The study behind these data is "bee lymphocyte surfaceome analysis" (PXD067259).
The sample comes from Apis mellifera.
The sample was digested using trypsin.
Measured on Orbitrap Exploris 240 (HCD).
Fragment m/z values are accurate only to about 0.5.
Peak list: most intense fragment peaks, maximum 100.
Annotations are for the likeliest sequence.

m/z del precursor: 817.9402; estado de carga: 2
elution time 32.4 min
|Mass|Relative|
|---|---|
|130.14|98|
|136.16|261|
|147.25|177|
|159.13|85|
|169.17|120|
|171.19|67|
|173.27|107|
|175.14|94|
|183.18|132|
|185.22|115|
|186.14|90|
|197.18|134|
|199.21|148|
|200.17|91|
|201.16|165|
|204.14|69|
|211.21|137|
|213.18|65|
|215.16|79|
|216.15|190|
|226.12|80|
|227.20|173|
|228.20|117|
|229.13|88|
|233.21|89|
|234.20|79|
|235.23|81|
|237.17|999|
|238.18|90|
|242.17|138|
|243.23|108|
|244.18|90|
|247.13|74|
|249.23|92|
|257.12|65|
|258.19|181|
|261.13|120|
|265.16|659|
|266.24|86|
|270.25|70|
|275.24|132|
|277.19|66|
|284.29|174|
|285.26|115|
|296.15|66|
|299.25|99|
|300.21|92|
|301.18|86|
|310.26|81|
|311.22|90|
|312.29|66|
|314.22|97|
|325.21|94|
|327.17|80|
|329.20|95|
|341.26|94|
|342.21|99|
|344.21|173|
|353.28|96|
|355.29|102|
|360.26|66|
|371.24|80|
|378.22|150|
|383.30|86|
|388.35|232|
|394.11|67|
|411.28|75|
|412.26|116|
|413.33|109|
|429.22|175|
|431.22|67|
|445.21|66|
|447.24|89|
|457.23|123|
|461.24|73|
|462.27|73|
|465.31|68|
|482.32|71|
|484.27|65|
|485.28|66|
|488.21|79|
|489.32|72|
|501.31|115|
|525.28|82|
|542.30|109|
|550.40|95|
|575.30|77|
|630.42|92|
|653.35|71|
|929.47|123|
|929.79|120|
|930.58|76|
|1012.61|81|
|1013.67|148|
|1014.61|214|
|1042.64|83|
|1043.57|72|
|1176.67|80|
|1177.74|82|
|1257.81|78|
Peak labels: y1 +K = 147.25, y2 +Q = 275.24, y3 +L = 388.35, y4 +I = 501.31, y5 +E = 630.42, y8 +GNQ = 929.47, y9 +I = 1042.64, y11 +SQ = 1257.81, b2 +TY = 265.16, b3 +L = 378.22, b4 +S = 465.31, y1-17 = 130.14, y2-18 = 257.12, y2-17 = 258.19, y3-17 = 371.24, y4-17 = 484.27, b2-18 = 247.13, b3-18 = 360.26, b4-18 = 447.24, b5-18 = 575.30, a2 = 237.17, imm(Y) = 136.16
Interpretation: TYLSQIGNQEILQK
Reliability: high
Other contenders: none
Modified residues: none; Calculated mass: 1633.8675 Da; Bonds covered: 10 of 13; Taxon: Apis mellifera; Measured neutral mass: 1633.866 Da; Residues whose order the peaks leave open: T1-Y2, G7-Q9